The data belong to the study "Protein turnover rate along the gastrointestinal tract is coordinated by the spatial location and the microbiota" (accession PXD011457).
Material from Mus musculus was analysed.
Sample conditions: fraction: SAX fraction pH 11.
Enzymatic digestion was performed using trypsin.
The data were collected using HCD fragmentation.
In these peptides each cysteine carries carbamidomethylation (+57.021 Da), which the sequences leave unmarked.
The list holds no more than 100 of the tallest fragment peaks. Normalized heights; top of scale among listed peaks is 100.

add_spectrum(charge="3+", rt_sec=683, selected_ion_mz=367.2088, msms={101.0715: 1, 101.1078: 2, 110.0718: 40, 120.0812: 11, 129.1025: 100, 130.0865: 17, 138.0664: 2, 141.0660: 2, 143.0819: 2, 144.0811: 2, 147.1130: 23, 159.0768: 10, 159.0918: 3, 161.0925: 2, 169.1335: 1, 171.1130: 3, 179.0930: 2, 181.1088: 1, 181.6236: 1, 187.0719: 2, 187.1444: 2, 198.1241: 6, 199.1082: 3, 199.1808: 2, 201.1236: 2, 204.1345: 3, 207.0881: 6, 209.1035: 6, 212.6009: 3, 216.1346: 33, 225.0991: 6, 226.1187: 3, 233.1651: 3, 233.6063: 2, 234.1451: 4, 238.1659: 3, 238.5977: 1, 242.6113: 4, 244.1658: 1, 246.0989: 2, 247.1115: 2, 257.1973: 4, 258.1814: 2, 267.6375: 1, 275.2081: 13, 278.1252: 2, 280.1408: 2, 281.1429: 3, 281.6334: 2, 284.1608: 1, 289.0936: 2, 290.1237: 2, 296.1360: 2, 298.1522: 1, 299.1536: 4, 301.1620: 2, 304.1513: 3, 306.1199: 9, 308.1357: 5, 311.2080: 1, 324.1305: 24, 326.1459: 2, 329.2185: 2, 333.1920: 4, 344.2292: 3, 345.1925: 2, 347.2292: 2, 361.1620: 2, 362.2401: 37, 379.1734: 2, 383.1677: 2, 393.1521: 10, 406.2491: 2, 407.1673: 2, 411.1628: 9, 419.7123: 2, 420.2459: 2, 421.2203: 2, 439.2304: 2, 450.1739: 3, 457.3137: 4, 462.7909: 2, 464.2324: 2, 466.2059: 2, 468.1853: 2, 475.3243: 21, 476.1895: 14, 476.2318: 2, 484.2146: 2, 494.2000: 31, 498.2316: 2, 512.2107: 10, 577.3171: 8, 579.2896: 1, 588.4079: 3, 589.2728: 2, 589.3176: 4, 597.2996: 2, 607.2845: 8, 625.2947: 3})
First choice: DAHSTLLSKK
Confidence: 99%
Formula: C47H82N14O16; Calculated mass: 1098.6033 Da; Bond coverage: 8 of 9; Species: Mus musculus
Explained peaks:
101.1078	Imm-K
110.0718	Imm-H
129.1025	y1-H2O
130.0865	y1-NH3
147.1130	y1
159.0768	a2
181.1088	int(AH-CO)
181.6236	y3(2+)
187.0719	b2
198.1241	int(SK-H2O)
201.1236	int(LS)
207.0881	int(HS-H2O)
209.1035	int(AH)
216.1346	int(SK)
225.0991	int(HS)
238.1659	y4(2+)
257.1973	y2-H2O
258.1814	y2-NH3
275.2081	y2
296.1360	a3
306.1199	b3-H2O
308.1357	int(HST-H2O)
311.2080	int(LSK-H2O)
324.1305	b3
326.1459	int(HST)
329.2185	int(LSK)
344.2292	y3-H2O
362.2401	y3
383.1677	a4
393.1521	b4-H2O
411.1628	b4
439.2304	int(HSTL)
457.3137	y4-H2O
475.3243	y4
484.2146	a5
494.2000	b5-H2O
512.2107	b5
588.4079	y5
597.2996	a6
607.2845	b6-H2O
625.2947	b6